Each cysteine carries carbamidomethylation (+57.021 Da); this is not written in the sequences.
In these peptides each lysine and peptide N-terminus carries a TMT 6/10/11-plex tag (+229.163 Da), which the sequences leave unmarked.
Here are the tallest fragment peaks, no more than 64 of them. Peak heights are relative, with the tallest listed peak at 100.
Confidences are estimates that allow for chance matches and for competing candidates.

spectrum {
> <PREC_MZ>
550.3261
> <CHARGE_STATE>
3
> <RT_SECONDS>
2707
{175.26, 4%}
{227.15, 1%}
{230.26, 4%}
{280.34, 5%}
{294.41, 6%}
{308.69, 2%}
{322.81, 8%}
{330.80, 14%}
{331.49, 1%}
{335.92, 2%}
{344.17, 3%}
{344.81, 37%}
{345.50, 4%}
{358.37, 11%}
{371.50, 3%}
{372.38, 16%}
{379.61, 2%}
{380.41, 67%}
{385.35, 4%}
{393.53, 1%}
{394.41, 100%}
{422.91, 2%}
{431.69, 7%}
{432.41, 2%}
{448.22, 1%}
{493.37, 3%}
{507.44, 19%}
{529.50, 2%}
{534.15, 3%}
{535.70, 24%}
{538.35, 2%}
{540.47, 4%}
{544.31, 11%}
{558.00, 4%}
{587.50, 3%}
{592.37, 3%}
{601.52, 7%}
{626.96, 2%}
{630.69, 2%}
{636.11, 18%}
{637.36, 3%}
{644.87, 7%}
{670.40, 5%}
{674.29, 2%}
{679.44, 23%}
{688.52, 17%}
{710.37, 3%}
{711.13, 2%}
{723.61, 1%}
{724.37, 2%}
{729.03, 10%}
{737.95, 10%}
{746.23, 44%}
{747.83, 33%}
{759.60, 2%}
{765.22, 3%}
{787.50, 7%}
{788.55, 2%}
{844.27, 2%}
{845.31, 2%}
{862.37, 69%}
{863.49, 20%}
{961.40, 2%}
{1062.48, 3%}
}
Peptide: KTVPETSSSVR [99%]
Modified residues: only the fixed ones | Mass error: +0.2 ppm | Matched intensity: 58% | Bonds covered: 9 of 10 | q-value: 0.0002 | Protein's organism: Paratrimastix pyriformis | Residues whose order the peaks leave open: S9-V10
Fragment ions: 175.26 is y1, 765.22 is y7, 862.37 is y8, 431.69 is y8++, 961.40 is y9, 1062.48 is y10, 587.50 is b1, 294.41 is b1++, 344.81 is b2++, 787.50 is b3, 394.41 is b3++, 507.44 is b5++, 558.00 is b6++, 601.52 is b7++, 644.87 is b8++, 737.95 is b10++, 344.17 is y3-NH3, 670.40 is b2-H2O, 592.37 is b7-H2O++, 679.44 is b9-H2O++, 729.03 is b10-H2O++, 636.11 is y6 or b8-H2O++, 688.52 is b2 or b9++, 544.31 is parent-H2O+++, 788.55 is b3 isotope, 863.49 is y8 isotope

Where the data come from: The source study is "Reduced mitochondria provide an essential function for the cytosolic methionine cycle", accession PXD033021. This sample is of Paratrimastix pyriformis origin. The sample: material: cells; tmt channels: differential centrifugation subcellular fractions (LOPIT). The proteins underwent trypsin digestion. Setup: Orbitrap Fusion, CID. MS2 resolution: low (0.5 m/z tolerance).